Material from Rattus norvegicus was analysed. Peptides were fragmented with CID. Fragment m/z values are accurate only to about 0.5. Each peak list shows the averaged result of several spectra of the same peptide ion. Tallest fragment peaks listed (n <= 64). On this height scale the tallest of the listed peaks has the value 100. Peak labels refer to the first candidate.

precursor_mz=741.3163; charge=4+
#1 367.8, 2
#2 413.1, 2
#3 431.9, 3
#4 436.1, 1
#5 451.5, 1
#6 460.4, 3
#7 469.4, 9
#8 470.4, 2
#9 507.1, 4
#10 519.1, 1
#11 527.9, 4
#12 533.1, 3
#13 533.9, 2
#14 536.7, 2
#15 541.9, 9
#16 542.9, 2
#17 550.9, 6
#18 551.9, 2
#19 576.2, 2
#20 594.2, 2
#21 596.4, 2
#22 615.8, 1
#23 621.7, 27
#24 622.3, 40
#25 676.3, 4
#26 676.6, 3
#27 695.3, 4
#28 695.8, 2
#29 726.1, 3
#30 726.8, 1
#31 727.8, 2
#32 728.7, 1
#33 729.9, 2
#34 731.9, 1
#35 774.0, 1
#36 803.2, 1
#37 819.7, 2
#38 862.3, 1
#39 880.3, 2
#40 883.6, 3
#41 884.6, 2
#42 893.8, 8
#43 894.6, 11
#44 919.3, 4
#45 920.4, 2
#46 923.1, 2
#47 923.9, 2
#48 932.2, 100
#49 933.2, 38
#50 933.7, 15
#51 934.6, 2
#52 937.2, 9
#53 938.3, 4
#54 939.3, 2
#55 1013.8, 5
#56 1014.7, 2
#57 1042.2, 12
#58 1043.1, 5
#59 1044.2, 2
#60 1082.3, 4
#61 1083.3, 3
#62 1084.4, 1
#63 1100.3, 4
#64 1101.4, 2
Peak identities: 883.6: y15^2, 932.2: y16^2 +P, 621.7: y16^3, 1042.2: y18^2 +GY, 507.1: b4, 880.3: b8, 937.2: b9 +G, 469.4: b9^2, 1100.3: b10 +Y, 576.2: b5-H2O, 919.3: b9-H2O, 1082.3: b10-H2O, 920.4: b9-H2O iso1, 938.3: b9 iso1, 1101.4: b10 iso1
Best candidate: M(+15.99)C(+57.02)QASGTQGYPC(+57.02)EGTGEEVKPC(+57.02)SEKR (90%)
Modified residues: oxidation on M1, carbamidomethylation on C2, carbamidomethylation on C12 and carbamidomethylation on C22 | Elemental formula: C117H188N36O46S4 | Theoretical neutral mass: 2961.2361 Da | Share of listed intensity explained: 46% | Residues the ladder does not order: M1-A4, S5-Q8, C12-R26